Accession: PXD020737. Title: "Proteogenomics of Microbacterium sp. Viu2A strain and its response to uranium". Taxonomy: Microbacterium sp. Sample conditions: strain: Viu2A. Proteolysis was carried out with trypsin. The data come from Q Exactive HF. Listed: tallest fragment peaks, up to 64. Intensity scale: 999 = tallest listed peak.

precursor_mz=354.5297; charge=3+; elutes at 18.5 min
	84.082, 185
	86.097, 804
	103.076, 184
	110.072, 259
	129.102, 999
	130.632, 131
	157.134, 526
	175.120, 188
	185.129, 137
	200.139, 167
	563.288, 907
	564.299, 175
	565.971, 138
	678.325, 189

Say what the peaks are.
563.288 → y4+
86.097 → imm. L/I
157.134 → a2+
678.325 → y5+
175.120 → y1+
84.082 → imm. K-NH3
200.139 → internal AK
185.129 → b2+

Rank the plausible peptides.
ALAKDPYQR (99%)

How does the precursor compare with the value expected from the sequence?
The theoretical value, m/z 354.5295, yields a relative error of +0.7 ppm.